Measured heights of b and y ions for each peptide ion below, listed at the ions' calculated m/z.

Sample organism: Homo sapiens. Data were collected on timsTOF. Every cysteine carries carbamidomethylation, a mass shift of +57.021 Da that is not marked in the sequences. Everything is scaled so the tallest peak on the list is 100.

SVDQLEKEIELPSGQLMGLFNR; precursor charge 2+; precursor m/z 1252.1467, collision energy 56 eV
1171.584 = 100.00% "b10"
672.320 = 94.34% "b6"
1332.709 = 84.91% "y12"
606.336 = 66.99% "y5"
737.376 = 57.57% "y6"
1042.542 = 48.12% "b9"
1219.625 = 38.67% "y11"
800.415 = 35.84% "b7"
929.457 = 11.32% "b8"

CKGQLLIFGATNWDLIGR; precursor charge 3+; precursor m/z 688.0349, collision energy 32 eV
700.381 = 100.00% "b6"
813.465 = 61.67% "b7"
625.320 = 59.72% "y11^2+"
573.336 = 57.81% "y5"
345.224 = 55.86% "y3"
544.800 = 55.86% "b10^2+"
974.505 = 49.34% "y8"
289.133 = 46.09% "b2"
407.236 = 45.46% "b7^2+"
873.458 = 44.80% "y7"
759.415 = 37.01% "y6"
587.297 = 33.76% "b5"
380.211 = 33.11% "y6^2+"
1045.542 = 32.47% "y9"
1017.555 = 31.18% "b9"
458.309 = 29.86% "y4"
1249.632 = 27.93% "y11"
1102.564 = 22.08% "y10"
960.534 = 5.84% "b8"

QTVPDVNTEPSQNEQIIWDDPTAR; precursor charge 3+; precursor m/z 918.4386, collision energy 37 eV
885.426 = 100.00% "y15^2+"
860.390 = 83.79% "y7"
543.783 = 79.05% "y9^2+"
541.262 = 70.46% "b5"
559.283 = 70.46% "y5"
444.257 = 65.72% "y4"
984.463 = 58.11% "b9"
674.310 = 53.32% "y6"
1086.558 = 51.42% "y9"
973.474 = 42.85% "y8"
1296.607 = 27.61% "b12"
754.373 = 24.76% "b7"

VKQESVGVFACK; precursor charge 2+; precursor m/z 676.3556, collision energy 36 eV
624.317 = 100.00% "y5"
974.531 = 93.16% "b9"
307.143 = 86.38% "y2"
867.439 = 85.21% "y8"
356.229 = 82.96% "b3"
525.249 = 82.96% "y4"
1124.541 = 78.42% "y10"
728.394 = 63.62% "b7"
996.482 = 62.50% "y9"
378.181 = 55.66% "y3"
1205.598 = 46.58% "b11"
780.407 = 34.08% "y7"
671.372 = 25.00% "b6"

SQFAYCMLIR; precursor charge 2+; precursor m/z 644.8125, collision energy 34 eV
855.422 = 100.00% "y6"
692.358 = 81.30% "y5"
363.166 = 75.20% "b3"
532.328 = 43.92% "y4"
1073.527 = 40.43% "y8"
926.459 = 30.86% "y7"
434.203 = 27.83% "b4"
401.287 = 26.10% "y3"

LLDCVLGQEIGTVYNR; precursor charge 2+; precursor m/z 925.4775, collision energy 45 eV
951.489 = 100.00% "y8"
709.363 = 48.68% "y6"
551.294 = 47.36% "y4"
1198.614 = 44.73% "b11"
601.301 = 36.84% "b5"
502.233 = 34.86% "b4"
771.407 = 34.20% "b7"
1136.569 = 33.54% "y10"
714.385 = 29.61% "b6"
822.447 = 5.92% "y7"

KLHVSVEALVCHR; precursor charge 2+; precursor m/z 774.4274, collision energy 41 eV
379.245 = 100.00% "b3"
864.494 = 88.67% "b8"
977.578 = 60.40% "b9"
884.441 = 53.76% "y7"
664.414 = 49.05% "b6"
755.398 = 47.17% "y6"
478.314 = 42.46% "b4"
1076.646 = 42.46% "b10"
1169.609 = 39.62% "y10"
571.277 = 35.84% "y4"
983.509 = 32.08% "y8"
1070.541 = 26.42% "y9"